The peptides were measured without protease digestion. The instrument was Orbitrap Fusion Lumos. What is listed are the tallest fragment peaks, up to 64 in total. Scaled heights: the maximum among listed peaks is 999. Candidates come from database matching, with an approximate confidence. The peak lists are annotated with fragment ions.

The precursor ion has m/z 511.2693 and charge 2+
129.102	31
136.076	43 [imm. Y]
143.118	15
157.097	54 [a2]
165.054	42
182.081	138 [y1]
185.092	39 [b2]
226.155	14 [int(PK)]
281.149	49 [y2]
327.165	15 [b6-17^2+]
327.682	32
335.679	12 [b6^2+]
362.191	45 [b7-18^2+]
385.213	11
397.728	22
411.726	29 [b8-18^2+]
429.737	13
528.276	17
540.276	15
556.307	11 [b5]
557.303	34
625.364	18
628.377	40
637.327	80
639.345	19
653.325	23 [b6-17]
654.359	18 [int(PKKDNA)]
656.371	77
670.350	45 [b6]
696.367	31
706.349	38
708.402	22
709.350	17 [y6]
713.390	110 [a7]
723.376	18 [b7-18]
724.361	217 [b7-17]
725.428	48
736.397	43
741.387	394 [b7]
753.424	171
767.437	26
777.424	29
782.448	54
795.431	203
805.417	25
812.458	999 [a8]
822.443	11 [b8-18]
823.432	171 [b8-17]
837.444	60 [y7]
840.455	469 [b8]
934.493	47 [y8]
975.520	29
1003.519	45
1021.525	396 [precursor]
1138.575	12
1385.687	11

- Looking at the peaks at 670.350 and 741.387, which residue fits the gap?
  The match is alanine (A): gap 71.037, residue mass 71.037.

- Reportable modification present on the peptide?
  None.

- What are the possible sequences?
  SPKKDNAVY - secure

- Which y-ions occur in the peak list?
  y1, y2, y6, y7 and y8.

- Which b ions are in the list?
  b2, b5, b6, b7 and b8.

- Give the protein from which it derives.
  Zinc finger protein 341 (ZNF341, Q9BYN7, Homo sapiens), residues 532 to 540.

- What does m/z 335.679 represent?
  The signal at m/z 335.679 is annotated b6^2+: the first 6 residues (SPKKDN), charge 2+.